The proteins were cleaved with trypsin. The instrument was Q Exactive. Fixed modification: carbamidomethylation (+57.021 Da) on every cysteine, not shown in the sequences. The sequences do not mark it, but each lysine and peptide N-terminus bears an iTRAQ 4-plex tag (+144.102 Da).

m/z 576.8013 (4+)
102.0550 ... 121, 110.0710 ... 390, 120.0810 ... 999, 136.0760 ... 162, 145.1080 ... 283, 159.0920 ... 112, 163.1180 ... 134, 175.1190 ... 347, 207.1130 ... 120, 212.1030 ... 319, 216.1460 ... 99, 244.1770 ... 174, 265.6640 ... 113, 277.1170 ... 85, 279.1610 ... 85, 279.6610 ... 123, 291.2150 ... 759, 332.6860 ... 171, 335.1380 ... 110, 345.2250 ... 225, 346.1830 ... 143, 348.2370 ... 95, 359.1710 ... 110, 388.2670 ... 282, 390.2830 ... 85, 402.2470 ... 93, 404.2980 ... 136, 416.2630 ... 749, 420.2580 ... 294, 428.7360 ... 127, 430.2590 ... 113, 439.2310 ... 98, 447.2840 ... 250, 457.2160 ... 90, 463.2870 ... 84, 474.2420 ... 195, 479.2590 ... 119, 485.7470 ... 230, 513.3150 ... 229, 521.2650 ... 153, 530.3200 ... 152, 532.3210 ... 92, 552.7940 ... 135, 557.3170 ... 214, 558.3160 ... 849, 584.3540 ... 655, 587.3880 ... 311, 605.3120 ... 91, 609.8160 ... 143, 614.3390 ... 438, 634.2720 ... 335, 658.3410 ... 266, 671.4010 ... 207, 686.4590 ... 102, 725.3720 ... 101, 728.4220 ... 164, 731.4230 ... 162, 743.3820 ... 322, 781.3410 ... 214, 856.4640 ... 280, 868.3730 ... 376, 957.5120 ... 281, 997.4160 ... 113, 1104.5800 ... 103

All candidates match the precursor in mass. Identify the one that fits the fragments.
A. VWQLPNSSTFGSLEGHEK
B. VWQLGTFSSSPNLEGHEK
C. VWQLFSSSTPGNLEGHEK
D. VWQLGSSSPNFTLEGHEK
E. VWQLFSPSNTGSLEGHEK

The answer is D, VWQLGSSSPNFTLEGHEK. Count the b and y ions that match: 12 for A, 13 for B, 12 for C, 20 for D and 12 for E.

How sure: 99%
Annotated peaks:
- 102.0550: imm. E
- 110.0710: imm. H
- 120.0810: imm. F
- 145.1080: tag ion
- 159.0920: imm. W
- 212.1030: internal PN
- 244.1770: b1
- 279.1610: y3++
- 291.2150: y1
- 359.1710: internal PNF
- 402.2470: y2-H2O
- 420.2580: y2
- 428.7360: y6++
- 430.2590: b2
- 439.2310: y10+++
- 479.2590: y7++
- 530.3200: a3
- 552.7940: y8++
- 557.3170: y3
- 558.3160: b3
- 609.8160: y9++
- 614.3390: y4
- 658.3410: y10++
- 671.4010: b4
- 725.3720: y5-H2O
- 728.4220: b5
- 743.3820: y5
- 856.4640: y6
- 957.5120: y7
- 1104.5800: y8